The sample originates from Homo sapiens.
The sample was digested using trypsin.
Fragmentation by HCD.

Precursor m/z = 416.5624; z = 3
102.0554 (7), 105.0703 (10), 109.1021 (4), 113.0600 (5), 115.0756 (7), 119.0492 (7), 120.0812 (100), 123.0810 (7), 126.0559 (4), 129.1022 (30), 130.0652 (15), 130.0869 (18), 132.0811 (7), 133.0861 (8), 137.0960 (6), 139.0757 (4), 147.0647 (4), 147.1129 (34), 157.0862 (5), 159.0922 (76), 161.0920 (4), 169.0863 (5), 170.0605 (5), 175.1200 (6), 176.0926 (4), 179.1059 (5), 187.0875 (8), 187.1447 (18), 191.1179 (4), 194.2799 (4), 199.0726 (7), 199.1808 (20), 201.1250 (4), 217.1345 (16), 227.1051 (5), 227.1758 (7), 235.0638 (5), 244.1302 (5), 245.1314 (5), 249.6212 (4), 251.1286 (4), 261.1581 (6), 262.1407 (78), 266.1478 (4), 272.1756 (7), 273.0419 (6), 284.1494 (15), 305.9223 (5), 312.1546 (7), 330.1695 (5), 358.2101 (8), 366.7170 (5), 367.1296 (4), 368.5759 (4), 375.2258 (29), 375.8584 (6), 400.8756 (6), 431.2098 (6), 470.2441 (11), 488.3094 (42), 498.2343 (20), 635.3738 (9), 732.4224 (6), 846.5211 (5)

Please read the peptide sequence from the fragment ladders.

A precursor at m/z 416.5624 with charge 3+ means a neutral mass of 1246.665 Da.

Take water plus a proton (19.018) as the start and read the y series from the C-terminus:
y1 147.1129: +128.0951 = K
y2 262.1407: +115.0278 = D
y3 375.2258: +113.0851 = L/I
y4 488.3094: +113.0836 = L/I
y5 635.3738: +147.0644 = F
y6 732.4224: +97.0486 = P
From the last y ion to the intact peptide (MH+): 515.25 = a stretch that the mass alone does not identify

Reading, N- to C-terminus: [gap 515.25]PFLLDK (unresolved stretches are given as masses). Mass does not tell L from I, so L stands for either.

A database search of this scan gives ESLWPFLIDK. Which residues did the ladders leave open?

- ESLW: calculated 515.238, observed 515.25
The peptide's calculated mass is 1246.660 Da.

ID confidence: high
Peak annotations: 147.1129 y1 | 262.1407 y2 | 375.2258 y3 | 488.3094 y4 | 635.3738 y5 | 732.4224 y6 | 366.7170 y6++ | 330.1695 b3 | 129.1022 y1-H2O | 130.0869 y1-NH3 | 244.1302 y2-H2O | 358.2101 y6-NH3++ | 199.0726 b2-H2O | 312.1546 b3-H2O | 498.2343 b4-H2O | 102.0554 a1 | 199.1808 int(LI-CO) | 201.1250 int(SL) | 227.1758 int(LI) | 261.1581 int(FL) | 431.2098 int(WPF) | 120.0812 Imm-F | 159.0922 Imm-W